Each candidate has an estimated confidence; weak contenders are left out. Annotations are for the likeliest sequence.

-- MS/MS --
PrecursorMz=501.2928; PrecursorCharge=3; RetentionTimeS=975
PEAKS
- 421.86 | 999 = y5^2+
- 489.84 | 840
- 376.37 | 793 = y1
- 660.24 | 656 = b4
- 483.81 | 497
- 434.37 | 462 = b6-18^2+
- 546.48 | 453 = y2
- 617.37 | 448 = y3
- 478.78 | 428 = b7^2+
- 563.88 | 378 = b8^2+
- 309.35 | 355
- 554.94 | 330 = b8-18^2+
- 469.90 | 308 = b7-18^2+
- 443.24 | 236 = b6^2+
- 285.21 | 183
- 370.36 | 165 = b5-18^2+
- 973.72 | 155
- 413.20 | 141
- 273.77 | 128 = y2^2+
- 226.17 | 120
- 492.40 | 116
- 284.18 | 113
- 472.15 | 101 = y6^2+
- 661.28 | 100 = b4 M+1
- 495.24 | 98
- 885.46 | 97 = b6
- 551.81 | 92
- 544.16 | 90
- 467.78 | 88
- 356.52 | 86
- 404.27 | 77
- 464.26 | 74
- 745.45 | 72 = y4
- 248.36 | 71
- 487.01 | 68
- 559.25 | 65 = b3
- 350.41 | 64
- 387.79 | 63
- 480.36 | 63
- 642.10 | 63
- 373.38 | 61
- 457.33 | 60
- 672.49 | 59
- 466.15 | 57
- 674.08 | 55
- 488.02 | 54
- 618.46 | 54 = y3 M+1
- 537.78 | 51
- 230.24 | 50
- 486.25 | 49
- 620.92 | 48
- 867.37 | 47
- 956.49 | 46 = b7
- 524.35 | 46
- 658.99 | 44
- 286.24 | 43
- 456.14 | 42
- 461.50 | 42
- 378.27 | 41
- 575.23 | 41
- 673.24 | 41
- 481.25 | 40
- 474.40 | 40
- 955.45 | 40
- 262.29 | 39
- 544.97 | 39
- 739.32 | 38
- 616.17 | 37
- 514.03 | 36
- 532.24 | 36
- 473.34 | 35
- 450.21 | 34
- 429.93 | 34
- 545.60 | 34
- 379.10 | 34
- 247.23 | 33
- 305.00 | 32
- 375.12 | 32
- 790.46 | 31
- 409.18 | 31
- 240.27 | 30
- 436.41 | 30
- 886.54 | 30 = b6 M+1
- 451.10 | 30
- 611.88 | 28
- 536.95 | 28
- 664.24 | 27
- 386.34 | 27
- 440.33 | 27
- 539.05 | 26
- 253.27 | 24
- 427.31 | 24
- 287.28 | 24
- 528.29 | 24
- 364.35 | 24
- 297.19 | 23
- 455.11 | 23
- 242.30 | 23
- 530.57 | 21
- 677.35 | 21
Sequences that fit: {"[+229.1629]-EAETPQAK[+42.0106]K[+229.1629]": "near certain"}
Mods: a TMT 6/10/11-plex tag on the N-terminus, acetylation on K8 and a TMT 6/10/11-plex tag on K9
Formula: C60[13C]8H114N14[15N]2O21
Calculated monoisotopic mass: 1500.8554 Da
Mass error: +0.8 ppm
Explained intensity: 53%
Cleavages seen: 6 of 8
Protein's organism: Homo sapiens
Precursor neutral mass: 1500.857 Da
Residues the ladder does not order: E1-E3

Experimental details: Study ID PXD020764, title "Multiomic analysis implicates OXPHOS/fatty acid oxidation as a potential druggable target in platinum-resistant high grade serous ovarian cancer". Derived from Homo sapiens. Recorded for this sample: material: cells; health: high grade serous ovarian cancer; extract: acetyl-lysine peptide enrichment (acetylome); multiplexed conditions: cell line pairs (platinum-sensitive and resistant), carboplatin 8 h, 24 h or vehicle, plus bridge channel. Protease for the digest: trypsin. MS2 spectra: CID, acquired on Orbitrap Fusion. Low-resolution MS/MS; allow 0.5 m/z on fragment masses.